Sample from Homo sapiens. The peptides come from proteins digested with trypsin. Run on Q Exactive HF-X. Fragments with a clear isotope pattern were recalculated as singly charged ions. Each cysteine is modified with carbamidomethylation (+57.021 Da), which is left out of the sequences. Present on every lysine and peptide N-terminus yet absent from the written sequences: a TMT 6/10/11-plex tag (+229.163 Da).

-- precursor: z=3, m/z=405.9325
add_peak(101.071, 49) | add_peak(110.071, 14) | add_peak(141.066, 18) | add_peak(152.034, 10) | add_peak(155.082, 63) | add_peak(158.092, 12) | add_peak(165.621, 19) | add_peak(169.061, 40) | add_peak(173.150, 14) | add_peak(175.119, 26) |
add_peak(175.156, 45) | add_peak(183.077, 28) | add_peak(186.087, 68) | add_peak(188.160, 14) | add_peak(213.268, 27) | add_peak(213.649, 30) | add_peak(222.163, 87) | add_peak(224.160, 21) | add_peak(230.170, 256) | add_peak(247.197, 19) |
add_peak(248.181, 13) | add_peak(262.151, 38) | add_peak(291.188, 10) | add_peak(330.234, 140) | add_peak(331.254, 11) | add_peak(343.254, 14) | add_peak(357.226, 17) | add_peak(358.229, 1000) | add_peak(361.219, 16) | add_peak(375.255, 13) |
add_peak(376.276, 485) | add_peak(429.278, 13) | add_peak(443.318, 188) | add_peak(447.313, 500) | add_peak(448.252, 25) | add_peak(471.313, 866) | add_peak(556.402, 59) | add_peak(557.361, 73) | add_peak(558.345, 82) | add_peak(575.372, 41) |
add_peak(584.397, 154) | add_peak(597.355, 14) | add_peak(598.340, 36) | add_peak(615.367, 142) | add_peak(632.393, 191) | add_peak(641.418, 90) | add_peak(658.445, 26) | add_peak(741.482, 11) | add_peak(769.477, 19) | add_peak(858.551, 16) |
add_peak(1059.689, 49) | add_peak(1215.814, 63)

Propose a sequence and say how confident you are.
QIIGQAK, 99%

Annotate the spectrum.
101.071 -> Imm-Q, 158.092 -> internal GQ-CO, 186.087 -> internal GQ, 224.160 -> y2²⁺, 230.170 -> intact tag, 330.234 -> a1, 358.229 -> b1, 376.276 -> y1, 443.318 -> a2, 447.313 -> y2, 471.313 -> b2, 556.402 -> a3, 557.361 -> y3-H2O, 558.345 -> y3-NH3, 575.372 -> y3, 584.397 -> b3, 615.367 -> y4-NH3, 632.393 -> y4, 641.418 -> b4, 741.482 -> a5, 769.477 -> b5

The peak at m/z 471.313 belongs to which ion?
The peak at m/z 471.313 comes from b2, that is, the first 2 residues (QI), charge 1+.

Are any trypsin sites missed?
No, none.

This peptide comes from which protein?
Cytochrome c oxidase subunit NDUFA4 (NDUFA4, O00483), residues 4 to 10.

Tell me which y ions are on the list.
y1, y2, y3 and y4.